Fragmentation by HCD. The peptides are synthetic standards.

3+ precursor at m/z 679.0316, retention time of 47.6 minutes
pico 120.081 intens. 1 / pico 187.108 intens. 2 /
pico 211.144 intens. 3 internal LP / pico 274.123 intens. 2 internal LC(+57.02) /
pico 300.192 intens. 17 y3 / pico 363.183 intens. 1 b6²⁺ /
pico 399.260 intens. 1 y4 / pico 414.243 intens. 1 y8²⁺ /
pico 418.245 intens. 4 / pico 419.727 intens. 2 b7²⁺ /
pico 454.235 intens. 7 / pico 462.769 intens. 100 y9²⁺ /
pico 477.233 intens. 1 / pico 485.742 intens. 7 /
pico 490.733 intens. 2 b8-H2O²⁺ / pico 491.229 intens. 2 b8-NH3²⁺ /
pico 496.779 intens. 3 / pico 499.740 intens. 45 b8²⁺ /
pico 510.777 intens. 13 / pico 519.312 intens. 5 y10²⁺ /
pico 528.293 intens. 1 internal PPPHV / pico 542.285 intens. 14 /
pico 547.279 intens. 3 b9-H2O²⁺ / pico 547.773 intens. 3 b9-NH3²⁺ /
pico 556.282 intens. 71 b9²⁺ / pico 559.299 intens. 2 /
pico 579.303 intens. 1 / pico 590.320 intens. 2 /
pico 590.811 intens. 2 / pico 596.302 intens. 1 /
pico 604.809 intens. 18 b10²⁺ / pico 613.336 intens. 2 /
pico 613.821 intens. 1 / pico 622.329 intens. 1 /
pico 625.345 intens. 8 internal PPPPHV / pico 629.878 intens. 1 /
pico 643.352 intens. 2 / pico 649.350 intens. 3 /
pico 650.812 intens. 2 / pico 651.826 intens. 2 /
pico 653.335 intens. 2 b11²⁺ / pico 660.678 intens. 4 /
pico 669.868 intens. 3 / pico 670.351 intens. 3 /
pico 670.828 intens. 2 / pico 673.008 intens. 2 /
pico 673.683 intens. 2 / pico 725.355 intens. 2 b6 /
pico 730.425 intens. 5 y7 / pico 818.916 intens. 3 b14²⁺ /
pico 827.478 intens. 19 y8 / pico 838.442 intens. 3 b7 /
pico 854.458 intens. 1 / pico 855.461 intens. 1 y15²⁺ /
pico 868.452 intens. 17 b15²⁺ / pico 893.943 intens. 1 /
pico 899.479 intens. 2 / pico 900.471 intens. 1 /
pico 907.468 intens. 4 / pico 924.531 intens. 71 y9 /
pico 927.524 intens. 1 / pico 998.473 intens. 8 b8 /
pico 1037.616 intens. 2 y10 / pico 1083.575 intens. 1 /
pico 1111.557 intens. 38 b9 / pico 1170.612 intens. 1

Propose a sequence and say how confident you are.
PDLRQDLC(+57.02)LPPPPHVPLA - 0.99